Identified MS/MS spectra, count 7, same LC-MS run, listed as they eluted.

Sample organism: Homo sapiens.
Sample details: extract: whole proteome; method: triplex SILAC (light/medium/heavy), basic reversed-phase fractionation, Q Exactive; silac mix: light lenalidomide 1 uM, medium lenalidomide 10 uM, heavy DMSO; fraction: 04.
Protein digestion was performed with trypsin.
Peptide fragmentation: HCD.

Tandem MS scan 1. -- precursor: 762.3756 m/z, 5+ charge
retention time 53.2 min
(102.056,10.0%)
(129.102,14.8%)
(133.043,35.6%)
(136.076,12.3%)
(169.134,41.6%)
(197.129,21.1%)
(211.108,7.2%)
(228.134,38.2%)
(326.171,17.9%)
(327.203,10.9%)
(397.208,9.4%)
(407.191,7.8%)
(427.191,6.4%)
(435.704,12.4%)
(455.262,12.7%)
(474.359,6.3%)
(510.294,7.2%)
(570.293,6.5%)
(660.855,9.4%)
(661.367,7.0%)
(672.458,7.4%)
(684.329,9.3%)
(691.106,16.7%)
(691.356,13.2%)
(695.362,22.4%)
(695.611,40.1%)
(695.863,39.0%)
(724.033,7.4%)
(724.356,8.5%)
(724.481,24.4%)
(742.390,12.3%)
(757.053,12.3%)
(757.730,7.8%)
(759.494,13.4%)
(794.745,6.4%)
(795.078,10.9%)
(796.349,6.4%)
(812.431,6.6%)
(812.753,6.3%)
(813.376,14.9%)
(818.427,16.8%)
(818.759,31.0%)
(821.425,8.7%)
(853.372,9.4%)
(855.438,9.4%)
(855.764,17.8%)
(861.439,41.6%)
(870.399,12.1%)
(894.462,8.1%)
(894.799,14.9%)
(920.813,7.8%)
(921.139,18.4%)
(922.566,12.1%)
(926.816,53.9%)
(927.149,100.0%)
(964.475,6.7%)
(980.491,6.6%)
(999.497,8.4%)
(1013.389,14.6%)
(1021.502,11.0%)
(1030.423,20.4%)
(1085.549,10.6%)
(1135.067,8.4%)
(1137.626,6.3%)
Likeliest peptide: VQVQDNEGC[+57.0215]PVEALVKDNGNGTYSC[+57.0215]SYVPRKPVK (confidence 99%)
Calculated mass: 3806.8356 Da
Precursor mass error: +1.6 ppm
Fragment assignments:
* 102.056 = E immonium
* 129.102 = y1-H2O
* 133.043 = C(cam) immonium
* 136.076 = Y immonium
* 211.108 = b2-NH3
* 228.134 = b2
* 326.171 = internal PVE
* 327.203 = b3
* 397.208 = internal PVEA
* 455.262 = b4
* 510.294 = internal PVEAL
* 570.293 = b5
* 660.855 = y11²⁺
* 684.329 = b6
* 724.033 = y19³⁺
* 724.481 = y6
* 742.390 = y12²⁺
* 757.053 = y20³⁺
* 794.745 = y21³⁺
* 795.078 = y21³⁺ iso1
* 796.349 = b7-NH3
* 812.431 = y14-H2O²⁺
* 813.376 = b7
* 818.427 = y22³⁺
* 818.759 = y22³⁺ iso1
* 821.425 = y14²⁺
* 853.372 = b8-NH3
* 861.439 = y23³⁺
* 870.399 = b8
* 894.462 = y24³⁺
* 894.799 = y24³⁺ iso1
* 926.816 = y25³⁺
* 927.149 = y25³⁺ iso1
* 1013.389 = b9-NH3
* 1021.502 = y18²⁺
* 1030.423 = b9
* 1085.549 = y19²⁺
* 1135.067 = y20²⁺

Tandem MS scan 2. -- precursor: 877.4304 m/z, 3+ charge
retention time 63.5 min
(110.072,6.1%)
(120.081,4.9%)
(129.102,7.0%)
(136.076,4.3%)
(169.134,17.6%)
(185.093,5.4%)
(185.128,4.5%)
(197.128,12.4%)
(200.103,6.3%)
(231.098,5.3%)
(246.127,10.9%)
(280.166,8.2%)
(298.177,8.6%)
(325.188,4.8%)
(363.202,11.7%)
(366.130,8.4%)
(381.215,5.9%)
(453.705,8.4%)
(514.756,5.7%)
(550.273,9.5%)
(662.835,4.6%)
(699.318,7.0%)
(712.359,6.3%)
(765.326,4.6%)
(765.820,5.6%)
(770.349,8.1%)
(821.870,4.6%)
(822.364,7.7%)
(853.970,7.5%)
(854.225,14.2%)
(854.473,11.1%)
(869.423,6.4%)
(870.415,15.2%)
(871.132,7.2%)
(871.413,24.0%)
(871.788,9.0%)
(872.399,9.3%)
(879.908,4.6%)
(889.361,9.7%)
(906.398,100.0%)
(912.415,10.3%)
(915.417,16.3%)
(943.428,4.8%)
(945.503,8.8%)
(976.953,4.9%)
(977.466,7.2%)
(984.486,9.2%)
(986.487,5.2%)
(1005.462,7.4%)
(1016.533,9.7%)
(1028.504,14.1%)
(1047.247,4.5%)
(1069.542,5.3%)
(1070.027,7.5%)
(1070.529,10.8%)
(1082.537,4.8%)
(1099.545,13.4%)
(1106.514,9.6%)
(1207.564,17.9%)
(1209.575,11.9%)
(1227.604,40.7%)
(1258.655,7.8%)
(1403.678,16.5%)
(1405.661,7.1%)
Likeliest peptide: TPPPSYNSALAQPVTTVPSMGETER (confidence 90%)
Calculated mass: 2629.2694 Da
Precursor mass error: -0.0 ppm
Fragment assignments:
* 136.076 = Y immonium
* 169.134 = internal PV-CO
* 185.093 = internal PS
* 185.128 = internal AL
* 197.128 = internal PV
* 200.103 = internal AQ
* 231.098 = internal ET
* 280.166 = internal PVT-H2O
* 298.177 = internal PVT
* 325.188 = internal QPV
* 453.705 = y8²⁺
* 871.413 = parent-H2O³⁺
* 889.361 = y8-NH3
* 906.398 = y8
* 915.417 = b9
* 1005.462 = y9
* 1028.504 = b10
* 1099.545 = b11
* 1106.514 = y10
* 1207.564 = y11
* 1209.575 = b12-H2O
* 1227.604 = b12
* 1403.678 = y13

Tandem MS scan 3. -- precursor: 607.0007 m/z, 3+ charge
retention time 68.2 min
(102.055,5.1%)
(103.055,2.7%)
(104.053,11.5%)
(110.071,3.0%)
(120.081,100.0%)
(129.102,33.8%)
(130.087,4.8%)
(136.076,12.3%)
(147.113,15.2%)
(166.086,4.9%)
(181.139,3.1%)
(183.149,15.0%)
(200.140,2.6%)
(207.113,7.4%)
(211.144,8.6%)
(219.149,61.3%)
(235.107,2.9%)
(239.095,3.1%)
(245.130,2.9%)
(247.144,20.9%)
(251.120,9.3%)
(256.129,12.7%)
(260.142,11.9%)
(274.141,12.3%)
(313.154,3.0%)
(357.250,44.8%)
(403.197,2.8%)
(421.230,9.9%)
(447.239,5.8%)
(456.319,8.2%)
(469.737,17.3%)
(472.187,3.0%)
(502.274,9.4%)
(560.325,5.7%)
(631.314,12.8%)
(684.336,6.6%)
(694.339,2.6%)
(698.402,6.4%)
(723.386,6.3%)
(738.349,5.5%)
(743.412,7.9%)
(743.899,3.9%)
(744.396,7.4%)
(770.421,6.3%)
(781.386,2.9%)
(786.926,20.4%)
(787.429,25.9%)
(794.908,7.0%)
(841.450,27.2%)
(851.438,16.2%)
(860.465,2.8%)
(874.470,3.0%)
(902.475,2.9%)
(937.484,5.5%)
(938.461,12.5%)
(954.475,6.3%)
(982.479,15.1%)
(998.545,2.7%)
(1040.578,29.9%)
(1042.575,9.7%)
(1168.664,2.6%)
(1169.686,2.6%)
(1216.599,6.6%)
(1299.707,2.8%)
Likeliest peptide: VFSSVMKPENMIVPIK (confidence 99%)
Calculated mass: 1817.9783 Da
Precursor mass error: +1.1 ppm
Fragment assignments:
* 102.055 = E immonium
* 104.053 = M immonium
* 120.081 = F immonium
* 129.102 = y1-H2O
* 130.087 = y1-NH3
* 147.113 = y1
* 183.149 = internal PI-CO
* 207.113 = internal FS-CO
* 211.144 = internal PI
* 219.149 = a2
* 235.107 = internal FS
* 245.130 = internal MI
* 247.144 = b2
* 256.129 = internal SSV-H2O
* 260.142 = internal MK
* 274.141 = internal SSV
* 357.250 = y3
* 403.197 = b4-H2O
* 456.319 = y4
* 472.187 = internal PENM
* 502.274 = b5-H2O
* 684.336 = internal PENMIV
* 743.412 = y13²⁺
* 786.926 = y14²⁺
* 787.429 = y14²⁺ iso1
* 860.465 = y15²⁺
* 1040.578 = y9
* 1168.664 = y10
* 1299.707 = y11

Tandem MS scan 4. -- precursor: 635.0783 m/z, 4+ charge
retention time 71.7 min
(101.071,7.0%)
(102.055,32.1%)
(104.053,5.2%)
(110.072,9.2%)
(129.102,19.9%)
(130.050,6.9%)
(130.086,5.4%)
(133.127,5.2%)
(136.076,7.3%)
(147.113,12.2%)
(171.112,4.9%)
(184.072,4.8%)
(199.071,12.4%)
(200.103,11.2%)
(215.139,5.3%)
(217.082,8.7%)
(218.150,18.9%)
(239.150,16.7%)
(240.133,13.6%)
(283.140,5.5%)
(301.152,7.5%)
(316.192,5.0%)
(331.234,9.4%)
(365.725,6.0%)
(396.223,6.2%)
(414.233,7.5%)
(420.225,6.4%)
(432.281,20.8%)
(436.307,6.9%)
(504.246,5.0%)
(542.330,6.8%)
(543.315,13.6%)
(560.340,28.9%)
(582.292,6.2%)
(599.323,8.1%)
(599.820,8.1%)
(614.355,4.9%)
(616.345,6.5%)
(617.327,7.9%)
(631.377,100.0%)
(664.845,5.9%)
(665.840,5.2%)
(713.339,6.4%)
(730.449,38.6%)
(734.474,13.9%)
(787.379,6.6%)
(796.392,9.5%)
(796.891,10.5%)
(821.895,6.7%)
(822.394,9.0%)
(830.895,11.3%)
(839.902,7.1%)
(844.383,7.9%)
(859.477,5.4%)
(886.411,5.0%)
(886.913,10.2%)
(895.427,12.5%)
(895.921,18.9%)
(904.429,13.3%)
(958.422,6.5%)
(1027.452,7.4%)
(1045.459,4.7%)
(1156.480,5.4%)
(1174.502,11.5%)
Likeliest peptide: QKYTLPLYHAMMGGSEVAQTLAK (confidence 90%)
Calculated mass: 2536.2818 Da
Precursor mass error: +0.9 ppm
Fragment assignments:
* 101.071 = a1
* 102.055 = E immonium
* 104.053 = M immonium
* 110.072 = H immonium
* 129.102 = y1-H2O
* 130.086 = y1-NH3
* 136.076 = Y immonium
* 147.113 = y1
* 171.112 = internal VA
* 199.071 = internal SE-H2O
* 200.103 = internal AQ
* 215.139 = internal TL
* 217.082 = internal SE
* 218.150 = y2
* 239.150 = b2-H2O
* 240.133 = b2-NH3
* 283.140 = internal AQT-H2O
* 301.152 = internal AQT
* 316.192 = y6²⁺
* 331.234 = y3
* 365.725 = y7²⁺
* 414.233 = b7-NH3²⁺
* 420.225 = b3
* 432.281 = y4
* 504.246 = b4-NH3
* 542.330 = y5-H2O
* 543.315 = y5-NH3
* 560.340 = y5
* 599.323 = b10-H2O²⁺
* 599.820 = b10-NH3²⁺
* 614.355 = y6-NH3
* 616.345 = b5-H2O
* 617.327 = b5-NH3
* 631.377 = y6
* 664.845 = b11-H2O²⁺
* 713.339 = internal PLYHAM
* 730.449 = y7
* 787.379 = b14-H2O²⁺
* 796.392 = b14²⁺
* 796.891 = b14²⁺ iso1
* 830.895 = b15-H2O²⁺
* 839.902 = b15²⁺
* 895.427 = b16-H2O²⁺
* 895.921 = b16-NH3²⁺
* 904.429 = b16²⁺

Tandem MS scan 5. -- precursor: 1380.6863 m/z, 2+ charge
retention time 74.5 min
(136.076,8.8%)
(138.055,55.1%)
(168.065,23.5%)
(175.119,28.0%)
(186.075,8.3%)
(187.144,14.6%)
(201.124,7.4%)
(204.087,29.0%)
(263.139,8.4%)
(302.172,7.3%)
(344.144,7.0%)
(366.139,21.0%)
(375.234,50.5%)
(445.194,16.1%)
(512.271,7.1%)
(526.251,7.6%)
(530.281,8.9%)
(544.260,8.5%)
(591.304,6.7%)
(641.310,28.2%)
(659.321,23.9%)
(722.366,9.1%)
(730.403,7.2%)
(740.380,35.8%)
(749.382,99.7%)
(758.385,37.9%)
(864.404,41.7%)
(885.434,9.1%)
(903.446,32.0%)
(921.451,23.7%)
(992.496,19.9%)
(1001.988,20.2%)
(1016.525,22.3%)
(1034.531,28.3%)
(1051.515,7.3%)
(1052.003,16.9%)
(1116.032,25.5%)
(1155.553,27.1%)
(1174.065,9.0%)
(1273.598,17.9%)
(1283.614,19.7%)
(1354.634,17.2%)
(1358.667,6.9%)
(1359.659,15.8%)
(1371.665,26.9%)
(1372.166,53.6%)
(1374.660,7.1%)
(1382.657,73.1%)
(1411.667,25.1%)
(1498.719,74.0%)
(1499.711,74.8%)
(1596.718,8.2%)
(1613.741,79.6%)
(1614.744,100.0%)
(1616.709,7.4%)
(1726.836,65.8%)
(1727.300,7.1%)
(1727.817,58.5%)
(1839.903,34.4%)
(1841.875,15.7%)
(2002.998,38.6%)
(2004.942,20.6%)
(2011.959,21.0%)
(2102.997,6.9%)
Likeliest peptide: TLSLDEVYLIDSGAQYKDGTTDVTR (confidence 99%)
Calculated mass: 2759.3501 Da
Precursor mass error: +2.9 ppm
Fragment assignments:
* 136.076 = Y immonium
* 175.119 = y1
* 187.144 = a2
* 201.124 = internal LS
* 263.139 = internal VY
* 302.172 = b3
* 344.144 = internal DEV
* 375.234 = y3
* 445.194 = internal SLDE
* 512.271 = b5-H2O
* 530.281 = b5
* 591.304 = y5
* 641.310 = b6-H2O
* 659.321 = b6
* 740.380 = b7-H2O
* 749.382 = y7
* 758.385 = b7
* 864.404 = y8
* 903.446 = b8-H2O
* 921.451 = b8
* 992.496 = y9
* 1001.988 = y18²⁺
* 1016.525 = b9-H2O
* 1034.531 = b9
* 1051.515 = y19²⁺
* 1116.032 = y20²⁺
* 1155.553 = y10
* 1273.598 = y23²⁺
* 1283.614 = y11
* 1354.634 = y12
* 1371.665 = parent-H2O²⁺
* 1372.166 = parent-NH3²⁺
* 1411.667 = y13
* 1498.719 = y14
* 1499.711 = y14 iso1
* 1596.718 = y15-NH3
* 1613.741 = y15
* 1614.744 = y15 iso1
* 1726.836 = y16
* 1839.903 = y17
* 2002.998 = y18
* 2011.959 = b18

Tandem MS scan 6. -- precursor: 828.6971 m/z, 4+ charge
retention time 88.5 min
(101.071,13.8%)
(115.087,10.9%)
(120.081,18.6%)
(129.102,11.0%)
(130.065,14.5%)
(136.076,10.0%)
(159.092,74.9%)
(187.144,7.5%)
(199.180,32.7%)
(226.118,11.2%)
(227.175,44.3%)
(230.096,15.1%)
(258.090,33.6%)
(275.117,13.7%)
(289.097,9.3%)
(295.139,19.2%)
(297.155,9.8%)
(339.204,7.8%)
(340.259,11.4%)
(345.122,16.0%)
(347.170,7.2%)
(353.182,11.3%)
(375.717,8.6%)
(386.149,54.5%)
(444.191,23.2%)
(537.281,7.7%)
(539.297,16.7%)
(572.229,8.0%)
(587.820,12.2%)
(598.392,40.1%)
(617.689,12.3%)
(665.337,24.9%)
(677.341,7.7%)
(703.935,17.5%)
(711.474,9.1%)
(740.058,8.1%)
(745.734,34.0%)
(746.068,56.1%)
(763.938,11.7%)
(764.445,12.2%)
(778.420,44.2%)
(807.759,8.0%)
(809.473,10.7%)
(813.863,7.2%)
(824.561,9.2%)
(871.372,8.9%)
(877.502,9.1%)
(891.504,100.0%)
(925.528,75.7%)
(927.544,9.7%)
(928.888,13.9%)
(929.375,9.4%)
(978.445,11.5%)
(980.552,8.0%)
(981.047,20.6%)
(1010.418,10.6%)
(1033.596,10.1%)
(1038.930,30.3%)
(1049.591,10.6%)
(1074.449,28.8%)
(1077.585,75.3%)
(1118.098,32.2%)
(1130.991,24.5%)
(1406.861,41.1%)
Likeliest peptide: TGLQHQIIWPC[+57.0215]QPSC[+57.0215]VPLDEKLLPQLLK (confidence 90%)
Calculated mass: 3310.7570 Da
Precursor mass error: +0.7 ppm
Fragment assignments:
* 101.071 = Q immonium
* 129.102 = y1-H2O
* 159.092 = W immonium
* 187.144 = y3²⁺
* 199.180 = internal II-CO
* 226.118 = internal QP
* 227.175 = internal II
* 230.096 = internal PC[+57.0215]-CO
* 258.090 = internal PC[+57.0215]
* 289.097 = internal C[+57.0215]Q
* 339.204 = internal LPQ
* 345.122 = internal PSC[+57.0215]
* 386.149 = internal PC[+57.0215]Q
* 444.191 = internal PSC[+57.0215]V
* 537.281 = b5
* 539.297 = b9²⁺
* 572.229 = internal WPC[+57.0215]Q
* 587.820 = b10²⁺
* 598.392 = y5
* 665.337 = b6
* 703.935 = y12²⁺
* 711.474 = y6
* 745.734 = y19³⁺
* 746.068 = y19³⁺ iso1
* 778.420 = b7
* 807.759 = y20³⁺
* 824.561 = y7
* 891.504 = b8
* 925.528 = y16²⁺
* 980.552 = y17-H2O²⁺
* 981.047 = y17-NH3²⁺
* 1049.591 = a9
* 1077.585 = b9
* 1118.098 = y19²⁺
* 1406.861 = y12

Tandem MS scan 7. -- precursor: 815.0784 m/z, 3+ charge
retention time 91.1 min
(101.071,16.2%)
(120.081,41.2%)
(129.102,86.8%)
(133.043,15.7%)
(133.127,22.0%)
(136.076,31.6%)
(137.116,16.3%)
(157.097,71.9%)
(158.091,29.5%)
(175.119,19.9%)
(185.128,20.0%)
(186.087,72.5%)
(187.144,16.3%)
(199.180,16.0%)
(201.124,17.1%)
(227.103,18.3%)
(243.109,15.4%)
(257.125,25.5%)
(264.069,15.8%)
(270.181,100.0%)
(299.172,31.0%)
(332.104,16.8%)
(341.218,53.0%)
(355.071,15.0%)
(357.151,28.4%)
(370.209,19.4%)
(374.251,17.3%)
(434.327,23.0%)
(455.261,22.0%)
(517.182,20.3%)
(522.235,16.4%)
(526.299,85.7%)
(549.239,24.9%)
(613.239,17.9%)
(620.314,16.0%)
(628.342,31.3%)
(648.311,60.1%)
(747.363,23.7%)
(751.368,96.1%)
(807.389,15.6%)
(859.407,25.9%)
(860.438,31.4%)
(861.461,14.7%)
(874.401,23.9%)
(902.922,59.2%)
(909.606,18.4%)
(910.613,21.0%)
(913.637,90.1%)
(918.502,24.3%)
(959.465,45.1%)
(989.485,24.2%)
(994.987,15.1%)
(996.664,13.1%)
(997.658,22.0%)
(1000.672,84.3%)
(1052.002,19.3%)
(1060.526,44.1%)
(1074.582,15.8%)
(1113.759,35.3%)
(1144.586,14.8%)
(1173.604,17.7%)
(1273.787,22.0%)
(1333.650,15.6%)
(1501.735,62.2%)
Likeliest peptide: [+43.0058]-IIANALSSEPAC[+57.0215]LAEIEEDKAR (confidence 99%)
Calculated mass: 2442.2061 Da
Precursor mass error: +3.0 ppm
Fragment assignments:
* 129.102 = a1
* 133.043 = C(cam) immonium
* 157.097 = b1
* 158.091 = y1-NH3
* 175.119 = y1
* 185.128 = internal IA
* 186.087 = internal AN
* 201.124 = internal LS
* 227.103 = internal EP
* 257.125 = internal ANA
* 270.181 = b2
* 299.172 = internal IAN
* 341.218 = b3
* 370.209 = internal IANA
* 374.251 = y3
* 455.261 = b4
* 526.299 = b5
* 747.363 = y6
* 751.368 = y13²⁺
* 859.407 = y15²⁺
* 902.922 = y16²⁺
* 959.465 = y17²⁺
* 989.485 = y8
* 994.987 = y18²⁺
* 1052.002 = y19²⁺
* 1060.526 = y9
* 1173.604 = y10
* 1333.650 = y11
* 1501.735 = y13